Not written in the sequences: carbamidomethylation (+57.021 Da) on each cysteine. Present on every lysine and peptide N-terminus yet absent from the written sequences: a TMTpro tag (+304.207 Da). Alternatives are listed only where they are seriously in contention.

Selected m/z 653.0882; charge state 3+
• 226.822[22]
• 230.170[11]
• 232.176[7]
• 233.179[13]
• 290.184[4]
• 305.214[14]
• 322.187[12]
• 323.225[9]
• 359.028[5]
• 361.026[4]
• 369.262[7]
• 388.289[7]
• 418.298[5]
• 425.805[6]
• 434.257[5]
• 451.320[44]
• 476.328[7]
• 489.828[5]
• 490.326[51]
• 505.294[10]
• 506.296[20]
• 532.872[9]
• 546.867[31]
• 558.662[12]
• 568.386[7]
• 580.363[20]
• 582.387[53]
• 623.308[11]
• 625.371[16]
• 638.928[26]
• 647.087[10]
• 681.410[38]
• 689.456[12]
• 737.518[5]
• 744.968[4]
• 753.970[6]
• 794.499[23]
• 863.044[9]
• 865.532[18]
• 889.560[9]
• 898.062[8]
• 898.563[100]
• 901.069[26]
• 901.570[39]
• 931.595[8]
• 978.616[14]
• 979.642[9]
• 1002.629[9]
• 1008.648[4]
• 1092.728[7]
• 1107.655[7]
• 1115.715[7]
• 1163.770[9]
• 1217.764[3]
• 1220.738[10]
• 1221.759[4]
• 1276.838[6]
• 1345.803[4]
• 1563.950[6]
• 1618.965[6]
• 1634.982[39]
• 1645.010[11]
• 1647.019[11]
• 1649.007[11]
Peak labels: {"b5 2+": 582.387, "b3 2+": 490.326, "y1": 451.320, "y3": 681.410, "b4 2+": 546.867, "b6 2+": 638.928, "y4": 794.499, "y2": 580.363, "y5": 865.532, "cleaved tag": 305.214, "y6": 978.616, "b7 2+": 689.456, "y8": 1220.738, "prec-H2O 3+": 647.087, "b5": 1163.770, "b3": 979.642, "y7": 1107.655, "b4": 1092.728, "b1 2+": 369.262, "b2 2+": 425.805, "b6": 1276.838, "b8 2+": 753.970, "b1": 737.518, "b8-H2O 2+": 744.968}
ID: KLELALTEK - firm
Modifications: only the fixed ones
Formula: C71[13C]21H160N14[15N]6O24
Calculated mass: 1956.2441 Da
Precursor mass error: -0.7 ppm
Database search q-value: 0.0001
Precursor neutral mass: 1956.243 Da
Order not shown by the fragments: none

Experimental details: The origin of the sample is Bdellovibrio bacteriovorus HD100. Protease: trypsin. Measurements were performed with Orbitrap Fusion Lumos as the instrument.